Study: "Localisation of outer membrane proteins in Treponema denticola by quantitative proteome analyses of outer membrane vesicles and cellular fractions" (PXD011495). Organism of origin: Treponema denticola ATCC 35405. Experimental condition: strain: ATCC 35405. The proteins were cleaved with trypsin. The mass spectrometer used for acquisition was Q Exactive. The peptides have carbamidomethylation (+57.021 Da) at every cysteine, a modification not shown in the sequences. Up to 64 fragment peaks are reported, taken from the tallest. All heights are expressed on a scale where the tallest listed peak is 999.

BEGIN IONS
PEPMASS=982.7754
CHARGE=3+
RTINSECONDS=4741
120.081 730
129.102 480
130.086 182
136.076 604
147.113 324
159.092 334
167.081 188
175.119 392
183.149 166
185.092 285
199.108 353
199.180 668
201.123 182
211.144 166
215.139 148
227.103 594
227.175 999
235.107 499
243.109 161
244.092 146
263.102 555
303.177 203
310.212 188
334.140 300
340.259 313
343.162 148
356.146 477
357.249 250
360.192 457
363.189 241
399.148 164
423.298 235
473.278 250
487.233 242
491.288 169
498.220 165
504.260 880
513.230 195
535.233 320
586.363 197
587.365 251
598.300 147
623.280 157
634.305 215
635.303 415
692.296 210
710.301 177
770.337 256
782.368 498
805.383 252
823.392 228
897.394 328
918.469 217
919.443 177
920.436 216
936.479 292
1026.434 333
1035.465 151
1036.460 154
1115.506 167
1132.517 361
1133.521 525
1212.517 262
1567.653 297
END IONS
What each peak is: 175.119: y1 +R; 504.260: y4 +PMT; 635.303: y5 +M; 782.368: y6 +F; 897.394: y7 +D; 1026.434: y8 +E; 1212.517: y9 +W; 1567.653: y12 +PEE; 623.280: b6; 823.392: b8 +SI; 936.479: b9 +L; 487.233: y4-NH3; 692.296: b7-H2O; 805.383: b8-H2O; 918.469: b9-H2O; 244.092: int(AGD); 340.259: int(ILL); 356.146: int(EPE); 120.081: immonium F; 159.092: immonium W
What it could be:
1) EAGDIHSILLNSEPEEWEDFMPMTR, probability 0.90
Calculated mass: 2945.3212 Da | Intensity explained: 35% | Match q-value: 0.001 | Taxon: Treponema denticola | Observed mass: 2945.304 Da | Order taken from the database: E1-H6, S7-I8, L10-E13, P14-E16, P22-T24